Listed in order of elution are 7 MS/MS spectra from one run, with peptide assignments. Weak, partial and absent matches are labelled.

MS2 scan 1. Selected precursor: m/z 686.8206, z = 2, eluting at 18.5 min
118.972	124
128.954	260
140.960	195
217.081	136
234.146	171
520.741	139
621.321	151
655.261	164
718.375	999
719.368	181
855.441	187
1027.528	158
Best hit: TDETAHPTQSASK
ID confidence: 99%
What each peak is: y2 (234.146) | y6 (621.321) | y7 (718.375) | y8 (855.441) | y10 (1027.528) | b2 (217.081) | b6 (655.261)

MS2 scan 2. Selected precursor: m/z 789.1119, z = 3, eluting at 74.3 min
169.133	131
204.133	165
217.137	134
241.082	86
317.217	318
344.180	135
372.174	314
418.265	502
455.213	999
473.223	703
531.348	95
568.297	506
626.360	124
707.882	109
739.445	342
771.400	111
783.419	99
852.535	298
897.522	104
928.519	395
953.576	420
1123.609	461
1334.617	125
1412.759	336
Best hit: KALANQLLTPSSNVSTHTLNKK
ID confidence: 60%
What each peak is: y8 (928.519) | y13 (1412.759) | b6 (626.360) | b7 (739.445) | b8 (852.535) | b9 (953.576)

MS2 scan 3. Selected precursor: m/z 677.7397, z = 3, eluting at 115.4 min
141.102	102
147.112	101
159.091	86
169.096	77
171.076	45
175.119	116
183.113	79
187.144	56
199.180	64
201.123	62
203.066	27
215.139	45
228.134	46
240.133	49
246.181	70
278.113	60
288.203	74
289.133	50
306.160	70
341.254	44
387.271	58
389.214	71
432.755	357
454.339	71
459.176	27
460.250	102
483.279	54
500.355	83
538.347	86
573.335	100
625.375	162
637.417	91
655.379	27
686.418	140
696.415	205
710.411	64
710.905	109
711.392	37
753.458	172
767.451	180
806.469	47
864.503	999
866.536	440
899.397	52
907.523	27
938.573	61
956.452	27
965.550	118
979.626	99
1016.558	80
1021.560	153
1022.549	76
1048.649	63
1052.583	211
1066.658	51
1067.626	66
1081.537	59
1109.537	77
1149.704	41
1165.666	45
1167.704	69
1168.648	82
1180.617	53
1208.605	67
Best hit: KLVIGQGGLLSTPAASHIIR
ID confidence: 99%
What each peak is: y1 (175.119) | y2 (288.203) | y4 (538.347) | y5 (625.375) | y6 (696.415) | y7 (767.451) | y8 (864.503) | y8^2 (432.755) | y9 (965.550) | y9^2 (483.279) | y10 (1052.583) | y11 (1165.666) | b3 (341.254) | b4 (454.339) | b8 (753.458) | b9 (866.536) | b10 (979.626) | b11 (1066.658) | b12 (1167.704) | b11-18 (1048.649) | b12-18 (1149.704) | internal PA-28 (141.102) | internal PA (169.096) | internal LS-18 (183.113) | internal LS (201.123) | internal GGL (228.134) | internal PAA (240.133)

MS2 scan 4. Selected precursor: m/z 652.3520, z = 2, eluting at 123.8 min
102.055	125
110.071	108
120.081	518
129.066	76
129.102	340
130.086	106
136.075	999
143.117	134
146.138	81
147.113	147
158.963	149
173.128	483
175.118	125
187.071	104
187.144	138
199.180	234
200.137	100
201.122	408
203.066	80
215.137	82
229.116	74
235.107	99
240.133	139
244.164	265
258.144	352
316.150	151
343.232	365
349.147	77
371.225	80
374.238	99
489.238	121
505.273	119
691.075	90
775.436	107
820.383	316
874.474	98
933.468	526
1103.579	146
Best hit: LSGILADEMGLGK
ID confidence: 99%
What each peak is: y1 (147.113) | y4 (374.238) | y5 (505.273) | y8 (820.383) | y9 (933.468) | y11 (1103.579) | b2 (201.122) | b3 (258.144) | b4 (371.225) | y1-18 (129.102) | y1-17 (130.086) | b3-18 (240.133) | a2 (173.128) | a4 (343.232) | Imm-E (102.055)

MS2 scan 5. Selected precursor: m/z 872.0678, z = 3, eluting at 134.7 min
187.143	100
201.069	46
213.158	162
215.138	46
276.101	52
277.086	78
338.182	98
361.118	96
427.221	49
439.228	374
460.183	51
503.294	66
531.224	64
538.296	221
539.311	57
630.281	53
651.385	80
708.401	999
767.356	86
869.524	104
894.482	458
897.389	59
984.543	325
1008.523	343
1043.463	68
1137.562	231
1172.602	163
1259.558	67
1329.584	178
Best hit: unassigned

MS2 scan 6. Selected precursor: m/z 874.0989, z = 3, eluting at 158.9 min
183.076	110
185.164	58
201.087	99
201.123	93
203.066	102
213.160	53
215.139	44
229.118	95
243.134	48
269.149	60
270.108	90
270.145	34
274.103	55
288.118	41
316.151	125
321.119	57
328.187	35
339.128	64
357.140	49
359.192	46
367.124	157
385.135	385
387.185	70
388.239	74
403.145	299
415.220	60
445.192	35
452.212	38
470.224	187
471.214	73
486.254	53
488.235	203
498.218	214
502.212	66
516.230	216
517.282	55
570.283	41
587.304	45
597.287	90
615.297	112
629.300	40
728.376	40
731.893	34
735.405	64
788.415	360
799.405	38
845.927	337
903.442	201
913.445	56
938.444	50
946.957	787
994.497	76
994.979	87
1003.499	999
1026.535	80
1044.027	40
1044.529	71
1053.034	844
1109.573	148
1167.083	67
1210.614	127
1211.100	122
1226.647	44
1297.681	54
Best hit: EASDIVLSDDNFASILNAVEEGRR
ID confidence: 90%
What each peak is: y3 (388.239) | y4 (517.282) | y14^2 (788.415) | y15^2 (845.927) | y16^2 (903.442) | y17^2 (946.957) | y18^2 (1003.499) | y19^2 (1053.034) | y20^2 (1109.573) | y21^2 (1167.083) | y22^2 (1210.614) | b2 (201.087) | b3 (288.118) | b4 (403.145) | b5 (516.230) | b6 (615.297) | b7 (728.376) | y5-17 (629.300) | y7-17 (799.405) | y8-17 (913.445) | y9-17 (1026.535) | y11-17 (1226.647) | y12-17 (1297.681) | y17-17^2 (938.444) | y18-18^2 (994.497) | y18-17^2 (994.979) | y19-18^2 (1044.027) | y19-17^2 (1044.529) | b2-18 (183.076) | b3-18 (270.108) | b4-18 (385.135) | b5-18 (498.218) | b6-18 (597.287) | a5 (488.235) | a6 (587.304) | internal IV-28 (185.164) | internal LS (201.123) | internal SD (203.066) | internal IV (213.160) | internal DI (229.118) | internal ASD (274.103) | internal SDI (316.151) | internal DIV (328.187) | internal ASDI (387.185) | internal SDIV (415.220)

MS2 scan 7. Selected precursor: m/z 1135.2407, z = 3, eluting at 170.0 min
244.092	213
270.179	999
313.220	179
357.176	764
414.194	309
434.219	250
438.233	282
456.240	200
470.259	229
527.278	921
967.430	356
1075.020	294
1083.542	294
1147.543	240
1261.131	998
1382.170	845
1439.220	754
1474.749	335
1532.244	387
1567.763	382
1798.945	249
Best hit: IGVADAINELLEPIRQEFADNKEFQEASEK
ID confidence: 90%
What each peak is: y4 (434.219) | y8 (967.430) | y18^2 (1083.542) | y21^2 (1261.131) | y24^2 (1439.220) | y25^2 (1474.749) | y26^2 (1532.244) | y27^2 (1567.763) | b3 (270.179) | b5 (456.240) | b6 (527.278) | y18-17^2 (1075.020) | b5-18 (438.233) | internal NE (244.092) | internal INE (357.176) | internal DAIN (414.194) | internal INEL (470.259)

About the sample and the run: The biological source of the sample is Saccharomyces cerevisiae. The study tests an affinity resin built from a high-affinity ubiquitin-binding domain (OtUBD) for enriching ubiquitylated proteins from budding yeast lysates. One experiment compares OtUBD resin with a control resin under native and denaturing lysis. A second compares OtUBD-enriched ubiquitylomes of wild-type yeast with E3 ligase deletion strains (bre1Δ, pib1Δ) by label-free quantitation. Sample details: material: whole cell lysate, affinity pulldown eluate; medium: YPD; time: mid-exponential phase. Cleaved with trypsin. Analysis was carried out on Q Exactive.